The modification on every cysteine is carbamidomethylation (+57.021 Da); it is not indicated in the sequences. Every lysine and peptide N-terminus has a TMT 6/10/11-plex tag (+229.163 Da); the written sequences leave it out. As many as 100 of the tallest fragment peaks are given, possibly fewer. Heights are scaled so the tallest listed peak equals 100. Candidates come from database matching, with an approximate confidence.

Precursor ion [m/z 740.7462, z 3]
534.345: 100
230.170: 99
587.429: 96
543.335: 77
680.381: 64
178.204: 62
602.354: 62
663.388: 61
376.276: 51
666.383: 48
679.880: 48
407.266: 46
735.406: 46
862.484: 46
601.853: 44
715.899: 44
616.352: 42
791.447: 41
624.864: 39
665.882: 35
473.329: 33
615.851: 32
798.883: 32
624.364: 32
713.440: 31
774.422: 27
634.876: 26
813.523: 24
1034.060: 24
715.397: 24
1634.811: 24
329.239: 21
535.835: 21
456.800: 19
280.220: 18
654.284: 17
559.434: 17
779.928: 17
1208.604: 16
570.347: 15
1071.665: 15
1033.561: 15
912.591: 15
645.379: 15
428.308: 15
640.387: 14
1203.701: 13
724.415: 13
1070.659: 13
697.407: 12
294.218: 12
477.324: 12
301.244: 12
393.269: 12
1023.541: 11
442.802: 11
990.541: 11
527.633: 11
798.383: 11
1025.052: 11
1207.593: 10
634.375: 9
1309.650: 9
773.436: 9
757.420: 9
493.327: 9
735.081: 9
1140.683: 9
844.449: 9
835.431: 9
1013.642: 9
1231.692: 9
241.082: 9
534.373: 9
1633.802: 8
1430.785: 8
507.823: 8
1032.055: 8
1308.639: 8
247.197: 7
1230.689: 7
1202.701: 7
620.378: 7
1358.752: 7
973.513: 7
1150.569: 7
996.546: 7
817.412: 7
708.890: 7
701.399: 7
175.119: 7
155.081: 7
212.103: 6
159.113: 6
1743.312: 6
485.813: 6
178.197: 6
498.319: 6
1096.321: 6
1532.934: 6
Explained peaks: intact tag 230.170 | b1++ 294.218 | y1 376.276 | b3++ 407.266 | b4++ 456.800 | y2 477.324 | b5-H2O++ 498.319 | y3 534.345 | b6++ 535.835 | a1 559.434 | b1 587.429 | b7++ 615.851 | b7++ M+1 616.352 | y4-H2O 645.379 | y4 663.388 | b8++ 679.880 | b8++ M+1 680.381 | b9++ 715.397 | y5-H2O 773.436 | y5-NH3 774.422 | y5 791.447 | b3 813.523 | y13++ 817.412 | b11-NH3++ 835.431 | y6 862.484 | b4 912.591 | y7-NH3 973.513 | y7 990.541 | b5 1013.642 | b6 1070.659 | b6 M+1 1071.665 | y8 1150.569 | a7 1202.701 | y9 1207.593 | b7 1230.689 | b7 M+1 1231.692 | y10 1308.639 | y10 M+1 1309.650 | b8 1358.752 | y13 1633.802
Proposed sequence: KPEVTGCQAQEGTK
Probability: 0.99
PTMs: only the fixed ones
Explained intensity: 49%
Cleavages seen: 12 of 13
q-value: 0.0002
Species: Mus musculus
Measured neutral mass: 2219.217 Da
Residues the ladder does not order: P2-E3

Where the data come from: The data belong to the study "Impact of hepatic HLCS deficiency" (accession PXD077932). The sample was obtained from Mus musculus. Experimental condition: run type: fraction series; material: liver; genotype: Hlcs floxed; time: 24 h fasted; tmt mix: eGFP-injected control and iCre-injected Hlcs liver knockout; fraction: 5. Enzyme used for proteolysis: trypsin. Fragment spectra were generated by HCD and measured on Orbitrap Fusion Lumos.